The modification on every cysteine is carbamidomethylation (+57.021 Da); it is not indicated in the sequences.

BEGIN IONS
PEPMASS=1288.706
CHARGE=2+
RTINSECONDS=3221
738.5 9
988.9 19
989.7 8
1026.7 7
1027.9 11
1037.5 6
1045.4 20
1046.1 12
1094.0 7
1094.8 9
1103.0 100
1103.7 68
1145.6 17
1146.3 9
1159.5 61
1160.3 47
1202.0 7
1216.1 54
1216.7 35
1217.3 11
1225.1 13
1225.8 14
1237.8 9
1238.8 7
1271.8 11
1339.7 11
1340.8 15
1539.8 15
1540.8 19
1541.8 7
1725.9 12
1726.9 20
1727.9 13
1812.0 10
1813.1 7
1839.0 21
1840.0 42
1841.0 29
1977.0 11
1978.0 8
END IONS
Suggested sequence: AVRPGGIVCTQAESLWLHLDIIK (confidence 0.90)
Mods: only the fixed ones; Calculated mass: 2575.3945 Da; Matched intensity: 42%; Bonds covered: 9 of 22; Taxon: Chlamydomonas reinhardtii; Precursor neutral mass: 2575.397 Da
Assignments: 1103.0 -> b20++; 1159.5 -> b21++; 1216.1 -> b22++; 1839.0 -> b17; 1045.4 -> b19++; 988.9 -> b18++; 1539.8 -> b15; 1725.9 -> b16; 1339.7 -> b13; 1237.8 -> y10; 738.5 -> y6; 1238.8 -> y10 M+1; 1037.5 -> y8

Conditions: Sample origin: Chlamydomonas reinhardtii. Sample conditions: run type: fraction series; material: whole cells; fraction: 50. Proteins were proteolysed with trypsin. Ions fragmented via CID. MS2 resolution: low (0.5 m/z tolerance).